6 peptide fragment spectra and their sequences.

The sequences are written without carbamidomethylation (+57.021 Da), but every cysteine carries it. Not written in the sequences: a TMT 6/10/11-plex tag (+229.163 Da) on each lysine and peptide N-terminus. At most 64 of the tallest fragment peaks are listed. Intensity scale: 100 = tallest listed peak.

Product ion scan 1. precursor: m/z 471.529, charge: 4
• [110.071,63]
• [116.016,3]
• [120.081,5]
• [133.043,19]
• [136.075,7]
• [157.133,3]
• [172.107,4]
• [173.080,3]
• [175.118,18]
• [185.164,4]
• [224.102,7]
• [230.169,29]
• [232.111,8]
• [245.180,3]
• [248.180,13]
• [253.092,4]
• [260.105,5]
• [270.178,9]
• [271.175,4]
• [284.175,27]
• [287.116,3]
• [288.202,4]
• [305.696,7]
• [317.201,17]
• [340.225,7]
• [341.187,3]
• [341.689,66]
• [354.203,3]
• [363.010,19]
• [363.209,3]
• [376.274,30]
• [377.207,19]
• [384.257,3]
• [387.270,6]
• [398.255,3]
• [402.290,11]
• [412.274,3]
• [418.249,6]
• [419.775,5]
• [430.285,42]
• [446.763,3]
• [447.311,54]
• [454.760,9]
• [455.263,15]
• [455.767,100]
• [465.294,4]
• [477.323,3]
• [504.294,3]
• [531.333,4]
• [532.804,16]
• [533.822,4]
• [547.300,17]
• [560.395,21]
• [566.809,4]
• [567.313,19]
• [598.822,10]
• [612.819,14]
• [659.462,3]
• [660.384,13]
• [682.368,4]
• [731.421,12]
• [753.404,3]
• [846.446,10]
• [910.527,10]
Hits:
1) RPGAALDPGCVIAK (99%)
Assigned peaks:
• [110.071,63] = none
• [116.016,3] = none
• [120.081,5] = none
• [133.043,19] = C(cam) immonium
• [136.075,7] = none
• [157.133,3] = none
• [172.107,4] = none
• [173.080,3] = none
• [175.118,18] = none
• [185.164,4] = none
• [224.102,7] = none
• [230.169,29] = intact tag
• [232.111,8] = none
• [245.180,3] = none
• [248.180,13] = none
• [253.092,4] = none
• [260.105,5] = none
• [270.178,9] = none
• [271.175,4] = none
• [284.175,27] = none
• [287.116,3] = none
• [288.202,4] = none
• [305.696,7] = none
• [317.201,17] = none
• [340.225,7] = none
• [341.187,3] = none
• [341.689,66] = none
• [354.203,3] = none
• [363.010,19] = none
• [363.209,3] = none
• [376.274,30] = y1
• [377.207,19] = none
• [384.257,3] = none
• [387.270,6] = none
• [398.255,3] = b6²⁺
• [402.290,11] = none
• [412.274,3] = none
• [418.249,6] = none
• [419.775,5] = none
• [430.285,42] = y2-NH3
• [446.763,3] = b7-H2O²⁺
• [447.311,54] = y2
• [454.760,9] = none
• [455.263,15] = none
• [455.767,100] = b7²⁺
• [465.294,4] = none
• [477.323,3] = none
• [504.294,3] = b8²⁺
• [531.333,4] = none
• [532.804,16] = b9²⁺
• [533.822,4] = none
• [547.300,17] = none
• [560.395,21] = y3
• [566.809,4] = none
• [567.313,19] = none
• [598.822,10] = none
• [612.819,14] = b10²⁺
• [659.462,3] = y4
• [660.384,13] = none
• [682.368,4] = none
• [731.421,12] = none
• [753.404,3] = none
• [846.446,10] = none
• [910.527,10] = b7

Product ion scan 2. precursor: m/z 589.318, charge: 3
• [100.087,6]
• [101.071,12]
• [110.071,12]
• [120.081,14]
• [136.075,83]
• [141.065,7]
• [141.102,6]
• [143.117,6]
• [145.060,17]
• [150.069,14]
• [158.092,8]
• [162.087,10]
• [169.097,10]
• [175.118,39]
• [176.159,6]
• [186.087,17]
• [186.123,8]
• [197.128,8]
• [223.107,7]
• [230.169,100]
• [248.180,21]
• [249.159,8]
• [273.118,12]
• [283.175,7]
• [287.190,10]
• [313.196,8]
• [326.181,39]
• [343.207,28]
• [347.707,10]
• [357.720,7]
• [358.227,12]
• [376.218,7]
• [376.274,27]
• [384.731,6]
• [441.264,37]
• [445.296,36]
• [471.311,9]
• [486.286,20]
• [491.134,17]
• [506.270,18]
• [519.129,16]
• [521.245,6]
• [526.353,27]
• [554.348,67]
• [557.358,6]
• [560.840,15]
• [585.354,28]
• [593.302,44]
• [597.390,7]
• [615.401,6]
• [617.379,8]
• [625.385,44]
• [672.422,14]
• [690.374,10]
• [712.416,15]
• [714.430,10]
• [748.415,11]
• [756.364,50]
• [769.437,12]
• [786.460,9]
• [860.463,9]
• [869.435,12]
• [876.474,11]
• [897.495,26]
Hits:
1) GPGLASGQLYSYPAR (99%)
Assigned peaks:
• [100.087,6] = none
• [101.071,12] = Q immonium
• [110.071,12] = none
• [120.081,14] = none
• [136.075,83] = Y immonium
• [141.065,7] = none
• [141.102,6] = int PA-CO
• [143.117,6] = none
• [145.060,17] = int SG
• [150.069,14] = none
• [158.092,8] = y1-NH3
• [162.087,10] = none
• [169.097,10] = int PA
• [175.118,39] = y1
• [176.159,6] = none
• [186.087,17] = int GQ
• [186.123,8] = none
• [197.128,8] = none
• [223.107,7] = none
• [230.169,100] = intact tag
• [248.180,21] = none
• [249.159,8] = none
• [273.118,12] = int SGQ
• [283.175,7] = none
• [287.190,10] = b1
• [313.196,8] = none
• [326.181,39] = y3-NH3
• [343.207,28] = y3
• [347.707,10] = none
• [357.720,7] = none
• [358.227,12] = none
• [376.218,7] = none
• [376.274,27] = none
• [384.731,6] = none
• [441.264,37] = b3
• [445.296,36] = none
• [471.311,9] = none
• [486.286,20] = none
• [491.134,17] = none
• [506.270,18] = y4
• [519.129,16] = none
• [521.245,6] = none
• [526.353,27] = a4
• [554.348,67] = b4
• [557.358,6] = none
• [560.840,15] = none
• [585.354,28] = none
• [593.302,44] = y5
• [597.390,7] = a5
• [615.401,6] = none
• [617.379,8] = none
• [625.385,44] = b5
• [672.422,14] = none
• [690.374,10] = none
• [712.416,15] = b6
• [714.430,10] = none
• [748.415,11] = none
• [756.364,50] = y6
• [769.437,12] = b7
• [786.460,9] = none
• [860.463,9] = none
• [869.435,12] = none
• [876.474,11] = none
• [897.495,26] = b8

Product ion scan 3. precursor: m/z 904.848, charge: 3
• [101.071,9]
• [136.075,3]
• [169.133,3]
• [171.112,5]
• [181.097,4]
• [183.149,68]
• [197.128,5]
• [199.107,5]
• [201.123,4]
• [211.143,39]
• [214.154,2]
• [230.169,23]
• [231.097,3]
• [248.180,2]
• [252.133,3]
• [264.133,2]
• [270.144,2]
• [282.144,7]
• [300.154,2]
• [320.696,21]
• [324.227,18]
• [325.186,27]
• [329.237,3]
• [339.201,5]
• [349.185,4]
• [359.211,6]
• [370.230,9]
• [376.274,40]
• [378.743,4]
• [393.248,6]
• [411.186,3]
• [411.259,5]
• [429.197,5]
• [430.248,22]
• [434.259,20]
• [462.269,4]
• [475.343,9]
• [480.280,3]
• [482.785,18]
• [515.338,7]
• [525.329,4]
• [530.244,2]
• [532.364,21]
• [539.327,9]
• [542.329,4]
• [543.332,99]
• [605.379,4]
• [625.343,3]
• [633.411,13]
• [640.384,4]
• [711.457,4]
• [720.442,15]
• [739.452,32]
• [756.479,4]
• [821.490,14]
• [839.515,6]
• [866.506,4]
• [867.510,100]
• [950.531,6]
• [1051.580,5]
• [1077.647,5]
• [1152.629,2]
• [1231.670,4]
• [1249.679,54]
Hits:
1) EAIPVQPILSSVPTTETSTGVK (99%)
Assigned peaks:
• [101.071,9] = Q immonium
• [136.075,3] = none
• [169.133,3] = int PV-CO
• [171.112,5] = int PT-CO
• [181.097,4] = int PT-H2O
• [183.149,68] = int IP-CO
• [197.128,5] = int PV
• [199.107,5] = int PT
• [201.123,4] = int LS
• [211.143,39] = int IP
• [214.154,2] = none
• [230.169,23] = intact tag
• [231.097,3] = int TE
• [248.180,2] = none
• [252.133,3] = none
• [264.133,2] = none
• [270.144,2] = none
• [282.144,7] = int PTT-H2O
• [300.154,2] = int PTT
• [320.696,21] = none
• [324.227,18] = int PIL
• [325.186,27] = int PVQ
• [329.237,3] = none
• [339.201,5] = int QPI
• [349.185,4] = none
• [359.211,6] = b1
• [370.230,9] = none
• [376.274,40] = y1
• [378.743,4] = none
• [393.248,6] = none
• [411.186,3] = none
• [411.259,5] = int PILS
• [429.197,5] = int PTTE
• [430.248,22] = b2
• [434.259,20] = none
• [462.269,4] = none
• [475.343,9] = y2
• [480.280,3] = none
• [482.785,18] = none
• [515.338,7] = a3
• [525.329,4] = none
• [530.244,2] = int PTTET
• [532.364,21] = y3
• [539.327,9] = none
• [542.329,4] = none
• [543.332,99] = b3
• [605.379,4] = none
• [625.343,3] = y10²⁺
• [633.411,13] = y4
• [640.384,4] = b4
• [711.457,4] = a5
• [720.442,15] = y5
• [739.452,32] = b5
• [756.479,4] = none
• [821.490,14] = y6
• [839.515,6] = a6
• [866.506,4] = none
• [867.510,100] = b6
• [950.531,6] = y7
• [1051.580,5] = y8
• [1077.647,5] = b8
• [1152.629,2] = y9
• [1231.670,4] = y10-H2O
• [1249.679,54] = y10

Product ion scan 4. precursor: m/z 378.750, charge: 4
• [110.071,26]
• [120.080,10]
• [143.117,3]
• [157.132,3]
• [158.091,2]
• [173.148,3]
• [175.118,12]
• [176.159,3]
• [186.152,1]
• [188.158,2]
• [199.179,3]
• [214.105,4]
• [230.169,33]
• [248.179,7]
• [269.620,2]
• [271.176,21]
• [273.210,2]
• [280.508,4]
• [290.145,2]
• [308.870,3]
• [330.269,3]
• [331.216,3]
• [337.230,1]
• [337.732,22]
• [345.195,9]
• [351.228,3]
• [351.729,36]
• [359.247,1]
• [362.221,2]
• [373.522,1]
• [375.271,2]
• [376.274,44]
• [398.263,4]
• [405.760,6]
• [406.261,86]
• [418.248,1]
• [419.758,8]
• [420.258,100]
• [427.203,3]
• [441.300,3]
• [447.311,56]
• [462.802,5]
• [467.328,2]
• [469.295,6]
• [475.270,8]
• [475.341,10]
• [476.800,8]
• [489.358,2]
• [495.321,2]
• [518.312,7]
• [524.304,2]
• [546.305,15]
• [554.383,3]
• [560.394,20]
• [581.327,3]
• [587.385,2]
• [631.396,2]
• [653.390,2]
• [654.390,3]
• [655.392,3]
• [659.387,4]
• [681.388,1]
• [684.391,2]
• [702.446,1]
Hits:
1) DKHILAK (98%)
Assigned peaks:
• [110.071,26] = H immonium
• [120.080,10] = none
• [143.117,3] = none
• [157.132,3] = none
• [158.091,2] = none
• [173.148,3] = none
• [175.118,12] = none
• [176.159,3] = none
• [186.152,1] = none
• [188.158,2] = none
• [199.179,3] = none
• [214.105,4] = none
• [230.169,33] = intact tag
• [248.179,7] = none
• [269.620,2] = none
• [271.176,21] = none
• [273.210,2] = none
• [280.508,4] = b3³⁺
• [290.145,2] = none
• [308.870,3] = none
• [330.269,3] = none
• [331.216,3] = none
• [337.230,1] = none
• [337.732,22] = none
• [345.195,9] = b1
• [351.228,3] = none
• [351.729,36] = b2²⁺
• [359.247,1] = y1-NH3
• [362.221,2] = none
• [373.522,1] = none
• [375.271,2] = none
• [376.274,44] = y1
• [398.263,4] = none
• [405.760,6] = none
• [406.261,86] = none
• [418.248,1] = none
• [419.758,8] = none
• [420.258,100] = b3²⁺
• [427.203,3] = none
• [441.300,3] = none
• [447.311,56] = y2
• [462.802,5] = none
• [467.328,2] = int KH-CO
• [469.295,6] = none
• [475.270,8] = none
• [475.341,10] = none
• [476.800,8] = b4²⁺
• [489.358,2] = none
• [495.321,2] = int KH
• [518.312,7] = none
• [524.304,2] = none
• [546.305,15] = none
• [554.383,3] = none
• [560.394,20] = y3
• [581.327,3] = none
• [587.385,2] = none
• [631.396,2] = none
• [653.390,2] = none
• [654.390,3] = none
• [655.392,3] = none
• [659.387,4] = none
• [681.388,1] = none
• [684.391,2] = none
• [702.446,1] = b2

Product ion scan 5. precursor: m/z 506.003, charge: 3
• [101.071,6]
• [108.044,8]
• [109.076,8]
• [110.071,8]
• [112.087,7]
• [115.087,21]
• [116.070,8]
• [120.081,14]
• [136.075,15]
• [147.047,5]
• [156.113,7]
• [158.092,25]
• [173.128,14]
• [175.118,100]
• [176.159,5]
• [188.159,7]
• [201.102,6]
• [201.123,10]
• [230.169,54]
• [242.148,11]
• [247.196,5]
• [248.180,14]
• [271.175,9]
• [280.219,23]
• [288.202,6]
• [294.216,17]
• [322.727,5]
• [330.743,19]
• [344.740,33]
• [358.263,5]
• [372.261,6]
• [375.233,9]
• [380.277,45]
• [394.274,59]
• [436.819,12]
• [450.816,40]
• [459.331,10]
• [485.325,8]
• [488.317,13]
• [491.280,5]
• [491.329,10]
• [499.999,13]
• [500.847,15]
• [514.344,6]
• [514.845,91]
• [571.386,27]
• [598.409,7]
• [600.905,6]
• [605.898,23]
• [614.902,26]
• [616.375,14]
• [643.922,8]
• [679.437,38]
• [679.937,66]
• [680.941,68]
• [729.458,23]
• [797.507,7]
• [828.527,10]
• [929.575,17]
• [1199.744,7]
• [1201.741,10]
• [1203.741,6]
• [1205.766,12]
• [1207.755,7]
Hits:
1) KTVLQLSLR (99%)
Assigned peaks:
• [101.071,6] = Q immonium
• [108.044,8] = none
• [109.076,8] = none
• [110.071,8] = none
• [112.087,7] = R-NH3 immonium
• [115.087,21] = none
• [116.070,8] = none
• [120.081,14] = none
• [136.075,15] = none
• [147.047,5] = none
• [156.113,7] = none
• [158.092,25] = y1-NH3
• [173.128,14] = int TV-CO
• [175.118,100] = y1
• [176.159,5] = none
• [188.159,7] = none
• [201.102,6] = none
• [201.123,10] = int TV
• [230.169,54] = intact tag
• [242.148,11] = int LQ
• [247.196,5] = none
• [248.180,14] = none
• [271.175,9] = y2-NH3
• [280.219,23] = none
• [288.202,6] = y2
• [294.216,17] = b1²⁺
• [322.727,5] = none
• [330.743,19] = none
• [344.740,33] = b2²⁺
• [358.263,5] = none
• [372.261,6] = none
• [375.233,9] = y3
• [380.277,45] = none
• [394.274,59] = b3²⁺
• [436.819,12] = none
• [450.816,40] = b4²⁺
• [459.331,10] = none
• [485.325,8] = none
• [488.317,13] = y4
• [491.280,5] = none
• [491.329,10] = none
• [499.999,13] = prec-H2O³⁺
• [500.847,15] = none
• [514.344,6] = none
• [514.845,91] = b5²⁺
• [571.386,27] = b6²⁺
• [598.409,7] = none
• [600.905,6] = none
• [605.898,23] = b7-H2O²⁺
• [614.902,26] = b7²⁺
• [616.375,14] = y5
• [643.922,8] = none
• [679.437,38] = none
• [679.937,66] = none
• [680.941,68] = none
• [729.458,23] = y6
• [797.507,7] = none
• [828.527,10] = y7
• [929.575,17] = y8
• [1199.744,7] = none
• [1201.741,10] = none
• [1203.741,6] = none
• [1205.766,12] = none
• [1207.755,7] = none

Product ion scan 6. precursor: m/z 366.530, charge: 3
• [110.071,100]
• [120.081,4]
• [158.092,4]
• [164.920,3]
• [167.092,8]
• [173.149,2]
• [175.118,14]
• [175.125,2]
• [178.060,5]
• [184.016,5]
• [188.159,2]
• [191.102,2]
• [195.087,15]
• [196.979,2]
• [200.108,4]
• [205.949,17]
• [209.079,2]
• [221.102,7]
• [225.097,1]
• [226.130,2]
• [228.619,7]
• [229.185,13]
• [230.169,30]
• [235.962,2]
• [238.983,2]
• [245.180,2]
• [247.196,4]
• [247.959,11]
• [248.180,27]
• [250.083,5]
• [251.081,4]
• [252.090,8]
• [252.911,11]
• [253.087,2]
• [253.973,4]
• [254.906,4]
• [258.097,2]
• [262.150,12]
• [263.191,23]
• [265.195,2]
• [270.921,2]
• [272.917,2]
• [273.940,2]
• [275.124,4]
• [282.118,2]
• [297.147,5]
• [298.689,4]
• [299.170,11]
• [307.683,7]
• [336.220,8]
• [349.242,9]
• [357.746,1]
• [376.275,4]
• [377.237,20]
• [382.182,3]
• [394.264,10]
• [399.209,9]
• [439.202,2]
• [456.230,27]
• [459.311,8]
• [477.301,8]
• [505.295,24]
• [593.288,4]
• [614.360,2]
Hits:
1) FQHGHSR (99%)
Assigned peaks:
• [110.071,100] = H immonium
• [120.081,4] = F immonium
• [158.092,4] = y1-NH3
• [164.920,3] = none
• [167.092,8] = int HG-CO
• [173.149,2] = none
• [175.118,14] = y1
• [175.125,2] = none
• [178.060,5] = none
• [184.016,5] = none
• [188.159,2] = none
• [191.102,2] = y3-H2O²⁺
• [195.087,15] = int HG
• [196.979,2] = none
• [200.108,4] = y3²⁺
• [205.949,17] = none
• [209.079,2] = none
• [221.102,7] = none
• [225.097,1] = int HS
• [226.130,2] = none
• [228.619,7] = y4²⁺
• [229.185,13] = none
• [230.169,30] = intact tag
• [235.962,2] = none
• [238.983,2] = none
• [245.180,2] = none
• [247.196,4] = none
• [247.959,11] = none
• [248.180,27] = none
• [250.083,5] = none
• [251.081,4] = none
• [252.090,8] = none
• [252.911,11] = none
• [253.087,2] = none
• [253.973,4] = none
• [254.906,4] = none
• [258.097,2] = none
• [262.150,12] = y2
• [263.191,23] = none
• [265.195,2] = none
• [270.921,2] = none
• [272.917,2] = none
• [273.940,2] = none
• [275.124,4] = none
• [282.118,2] = int GHS
• [297.147,5] = y5²⁺
• [298.689,4] = none
• [299.170,11] = none
• [307.683,7] = none
• [336.220,8] = none
• [349.242,9] = a1
• [357.746,1] = none
• [376.275,4] = none
• [377.237,20] = b1
• [382.182,3] = y3-NH3
• [394.264,10] = none
• [399.209,9] = y3
• [439.202,2] = y4-NH3
• [456.230,27] = y4
• [459.311,8] = none
• [477.301,8] = a2
• [505.295,24] = b2
• [593.288,4] = y5
• [614.360,2] = a3

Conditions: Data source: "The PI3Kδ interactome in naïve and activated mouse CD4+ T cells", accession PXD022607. Sample organism: Mus musculus. Experimental condition: material: CD4+ T cell blasts; extract: streptavidin affinity purification; mixed: p110δ-AviTag vs control pull-down, unstimulated vs TCR-stimulated. Digested with trypsin. The instrument was Q Exactive Plus, and the fragmentation method was HCD.